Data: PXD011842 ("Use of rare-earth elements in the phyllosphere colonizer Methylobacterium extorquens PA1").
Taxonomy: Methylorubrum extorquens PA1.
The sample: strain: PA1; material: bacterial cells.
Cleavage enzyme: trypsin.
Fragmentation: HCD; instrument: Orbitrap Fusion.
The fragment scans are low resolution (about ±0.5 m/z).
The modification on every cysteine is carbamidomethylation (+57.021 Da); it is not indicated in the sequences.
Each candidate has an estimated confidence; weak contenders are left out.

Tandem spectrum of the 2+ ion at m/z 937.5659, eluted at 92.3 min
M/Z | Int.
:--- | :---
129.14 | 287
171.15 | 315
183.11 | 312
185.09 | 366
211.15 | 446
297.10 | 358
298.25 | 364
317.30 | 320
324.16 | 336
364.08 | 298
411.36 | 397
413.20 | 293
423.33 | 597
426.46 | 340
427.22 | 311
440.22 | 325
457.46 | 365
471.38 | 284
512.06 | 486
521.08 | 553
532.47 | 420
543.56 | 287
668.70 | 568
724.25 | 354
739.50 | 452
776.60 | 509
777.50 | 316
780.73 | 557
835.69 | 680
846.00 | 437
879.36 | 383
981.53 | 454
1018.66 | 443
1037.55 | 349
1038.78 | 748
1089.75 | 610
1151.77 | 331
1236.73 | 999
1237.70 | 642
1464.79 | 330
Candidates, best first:
#1 IALIGAGQIGGTLAHLAGLK: fairly high, 90%
Matched intensity: 27%
Cleavages seen: 7 of 19
Taxon: Methylorubrum extorquens
Neutral mass: 1873.117 Da
Residues whose order the peaks leave open: I1-A2, G5-A6, G7-I9, G10-A14, H15-A17, G18-K20
Matched peaks: [(317.30, "y3"), (1037.55, "y11"), (668.70, "y14^2"), (846.00, "y18^2"), (185.09, "b2"), (298.25, "b3"), (411.36, "b4"), (1236.73, "b14"), (129.14, "y1-H2O"), (1237.70, "b14 M+1")]